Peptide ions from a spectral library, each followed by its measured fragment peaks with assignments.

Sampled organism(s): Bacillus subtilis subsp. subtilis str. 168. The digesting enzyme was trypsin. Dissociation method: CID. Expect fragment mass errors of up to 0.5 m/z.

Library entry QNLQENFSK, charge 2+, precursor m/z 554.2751
```text
234.17,2.1 y2
242.16,1.3
311.10,2.3
339.11,4.5 b3-NH3
356.21,1.4 b3
381.17,2.6 y3
424.76,1.2
433.20,3.1 y7²⁺
465.87,1.2
467.14,3.5 b4-NH3
474.85,1.9
495.25,6.9 y4
518.52,1.1
519.38,1.3
528.53,2.4
536.09,4.2
537.04,9.1
545.31,100.0 p-H2O²⁺
546.26,1.6
596.26,3.2 b5-NH3
624.29,12.6 y5
720.42,1.4
735.39,2.1 y6-NH3
752.32,7.1 y6
819.53,1.1
857.36,3.0 b7-NH3
865.46,4.0 y7
927.29,1.0
979.52,1.5
```
Estimated confidence: very high, 99%

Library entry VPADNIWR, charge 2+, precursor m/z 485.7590
```text
169.17,1.8
187.16,1.3
197.10,1.6
293.19,1.3
339.26,1.4
357.15,1.5
361.26,3.3 y2
383.30,1.5 b4
427.63,1.4
428.73,1.6
436.34,100.0 y7²⁺
463.42,2.1
467.24,3.3
468.30,1.7
476.82,16.9 p-H2O²⁺
515.34,1.2
550.71,1.2
588.41,4.4 y4
608.00,1.0
643.45,2.1
650.50,1.8
661.44,1.0
671.35,1.3
672.09,1.3
703.41,5.4 y5
772.49,5.0
774.51,19.0 y6
775.48,2.3 y6 M+1
871.55,7.0 y7
872.60,1.3 y7 M+1
```
Estimated confidence: very high, 99%